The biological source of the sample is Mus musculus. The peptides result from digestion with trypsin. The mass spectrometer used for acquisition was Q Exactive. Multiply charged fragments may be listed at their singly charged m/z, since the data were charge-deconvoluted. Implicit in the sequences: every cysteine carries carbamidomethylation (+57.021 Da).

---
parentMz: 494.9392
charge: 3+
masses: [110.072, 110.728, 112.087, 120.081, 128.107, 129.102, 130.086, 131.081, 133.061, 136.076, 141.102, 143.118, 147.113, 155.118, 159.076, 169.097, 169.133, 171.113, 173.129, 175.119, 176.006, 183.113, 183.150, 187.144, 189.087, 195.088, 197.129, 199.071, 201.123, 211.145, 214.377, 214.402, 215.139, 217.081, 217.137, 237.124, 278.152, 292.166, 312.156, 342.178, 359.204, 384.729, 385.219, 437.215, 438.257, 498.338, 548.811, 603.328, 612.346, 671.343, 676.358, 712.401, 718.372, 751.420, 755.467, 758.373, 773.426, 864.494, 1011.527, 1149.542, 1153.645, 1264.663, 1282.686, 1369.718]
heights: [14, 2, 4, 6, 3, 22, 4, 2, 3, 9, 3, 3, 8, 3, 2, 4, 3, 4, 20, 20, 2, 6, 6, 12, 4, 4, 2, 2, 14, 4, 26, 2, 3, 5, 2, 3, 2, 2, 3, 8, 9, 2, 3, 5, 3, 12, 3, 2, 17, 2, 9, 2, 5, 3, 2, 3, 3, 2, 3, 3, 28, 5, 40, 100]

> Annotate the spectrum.
imm. R-NH3 = 112.09, internal VP-CO = 169.13, a2 = 173.13, y1 = 175.12, b2-H2O = 183.11, internal TL-CO = 187.14, internal SE-CO = 189.09, internal VP = 197.13, internal SE-H2O = 199.07, b2 = 201.12, internal TL = 215.14, internal SE = 217.08, b3-H2O = 312.16, y3-NH3 = 342.18, y3 = 359.20, y7++ = 384.73, y11+++ = 385.22, y10++ = 548.81, y6 = 612.35, y13-H2O++ = 676.36, y7-NH3 = 751.42, y11 = 1153.65, y12 = 1282.69, y13 = 1369.72

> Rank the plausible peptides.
{"ISEGNTLRPGVPSR": "very strong, 99%"}